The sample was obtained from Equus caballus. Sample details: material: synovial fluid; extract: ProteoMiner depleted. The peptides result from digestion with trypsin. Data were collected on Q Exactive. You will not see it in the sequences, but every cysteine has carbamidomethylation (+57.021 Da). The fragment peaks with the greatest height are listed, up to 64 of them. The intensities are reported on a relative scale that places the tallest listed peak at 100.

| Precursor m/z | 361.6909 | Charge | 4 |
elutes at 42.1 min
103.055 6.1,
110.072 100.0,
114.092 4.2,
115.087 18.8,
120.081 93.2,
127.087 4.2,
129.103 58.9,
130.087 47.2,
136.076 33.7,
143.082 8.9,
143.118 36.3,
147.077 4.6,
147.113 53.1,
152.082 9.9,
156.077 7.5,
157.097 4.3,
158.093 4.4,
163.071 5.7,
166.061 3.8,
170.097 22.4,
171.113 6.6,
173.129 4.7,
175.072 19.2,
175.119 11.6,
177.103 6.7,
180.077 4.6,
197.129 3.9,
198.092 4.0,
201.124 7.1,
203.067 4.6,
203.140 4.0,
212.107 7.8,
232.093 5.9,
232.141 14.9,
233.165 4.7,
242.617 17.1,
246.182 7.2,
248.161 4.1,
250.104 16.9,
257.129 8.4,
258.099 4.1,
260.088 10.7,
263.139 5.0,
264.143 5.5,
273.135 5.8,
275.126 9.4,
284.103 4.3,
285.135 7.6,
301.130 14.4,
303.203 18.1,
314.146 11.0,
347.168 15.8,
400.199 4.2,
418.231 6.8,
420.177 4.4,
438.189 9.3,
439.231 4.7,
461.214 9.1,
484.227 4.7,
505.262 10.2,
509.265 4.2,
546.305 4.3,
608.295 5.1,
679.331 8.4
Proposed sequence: AAVYHHFISDGVK (prob. 99%)
Modifications: none; Elemental formula: C67H98N18O18; Calculated mass: 1442.7306 Da; Precursor error: +2.7 ppm; Matched intensity: 70%; Backbone bonds with an ion: 7 of 12; From protein: Complement C3 (C3, F7BTW7); Order not shown by the fragments: V3-H6, F7-I8
Identified fragments: y1 147.11, y2 246.18, y3 303.20, y4 418.23, y5 505.26, b2 143.08, b6 679.33, y1-H2O 129.10, y1-NH3 130.09, a2 115.09, int(AV-CO) 143.12, int(GV) 157.10, int(AV) 171.11, int(IS-CO) 173.13, int(SD-CO) 175.07, int(IS) 201.12, int(SD) 203.07, int(SDG) 260.09, int(VY) 263.14, int(YH-CO) 273.14, int(HH) 275.13, int(HF) 285.14, int(YH) 301.13, int(VYH) 400.20, int(YHH) 438.19, imm H 110.07, imm F 120.08, imm Y 136.08